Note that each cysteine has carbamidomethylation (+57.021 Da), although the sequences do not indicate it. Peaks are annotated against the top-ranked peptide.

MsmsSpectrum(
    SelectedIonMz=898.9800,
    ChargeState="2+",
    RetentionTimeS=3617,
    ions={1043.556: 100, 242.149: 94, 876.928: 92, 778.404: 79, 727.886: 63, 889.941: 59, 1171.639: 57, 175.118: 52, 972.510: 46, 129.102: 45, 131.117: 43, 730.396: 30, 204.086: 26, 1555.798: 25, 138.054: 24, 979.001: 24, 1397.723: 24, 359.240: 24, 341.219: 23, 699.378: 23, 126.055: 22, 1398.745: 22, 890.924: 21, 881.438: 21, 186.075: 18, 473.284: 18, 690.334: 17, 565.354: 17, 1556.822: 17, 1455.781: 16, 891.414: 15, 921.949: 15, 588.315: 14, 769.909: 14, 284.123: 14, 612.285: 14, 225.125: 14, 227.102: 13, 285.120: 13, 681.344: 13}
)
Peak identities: y(1) 175.118 | y(4) 473.284 | y(6) 730.396 | y(8) 972.510 | y(9) 1043.556 | y(10) 1171.639 | y(12) 1397.723 | y(12)++ 699.378 | y(13)++ 727.886 | y(14) 1555.798 | y(14)++ 778.404 | b(2) 242.149 | y(14)-NH3++ 769.909 | b(2)-NH3 225.125 | int(PE) 227.102 | int(GPE) 284.123
Match: LQTGPEKAELQELNAR (confidence 0.99)
Modified residues: none
Matched intensity: 52%
Species: Homo sapiens
Observed mass: 1795.945 Da
Residues the ladder does not order: L1-Q2, P5-E6, E9-L10, Q11-E12, L13-A15

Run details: Taxon: Homo sapiens. Experimental condition: material: saphenous vein tissue; clinical group: varicose vein; extract: 4 M guanidine hydrochloride extract. Proteins were proteolysed with trypsin. Fragmented by HCD.